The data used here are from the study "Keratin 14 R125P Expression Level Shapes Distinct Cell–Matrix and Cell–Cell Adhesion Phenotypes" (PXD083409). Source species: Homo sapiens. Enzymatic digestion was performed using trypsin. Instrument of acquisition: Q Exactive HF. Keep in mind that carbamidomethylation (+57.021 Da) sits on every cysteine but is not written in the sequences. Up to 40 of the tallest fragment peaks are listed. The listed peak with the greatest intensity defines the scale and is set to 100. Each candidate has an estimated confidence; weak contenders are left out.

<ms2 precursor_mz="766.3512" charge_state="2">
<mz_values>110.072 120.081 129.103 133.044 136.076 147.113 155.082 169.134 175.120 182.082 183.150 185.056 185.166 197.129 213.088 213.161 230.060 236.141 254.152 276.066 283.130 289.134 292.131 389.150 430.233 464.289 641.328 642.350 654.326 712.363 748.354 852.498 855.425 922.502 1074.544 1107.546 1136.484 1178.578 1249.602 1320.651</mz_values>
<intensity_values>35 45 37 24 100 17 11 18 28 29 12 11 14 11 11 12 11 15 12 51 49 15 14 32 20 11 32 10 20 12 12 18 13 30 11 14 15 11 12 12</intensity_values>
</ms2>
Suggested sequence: CDLCKPGFTGLTY
Confidence: very strong
Alternative assignments: none
PTMs: only the fixed ones
Molecular formula: C67H102N16O21S2
Calculated monoisotopic mass: 1530.6847 Da
Error: +2.1 ppm
Protein: Laminin subunit beta-3 (LAMB3, Q13751)
Protein's organism: Homo sapiens
Cleavage: one end was not made by the enzyme
Order not fixed by the main ion series: C1-D2, C4-K5, P6-G10
What each peak is: F immonium 120.081; a1 133.044; Y immonium 136.076; internal-PG 155.082; y1 182.082; b2 276.066; y2 283.130; internal-CK 289.134; b3 389.150; y8 855.425; b10 1136.484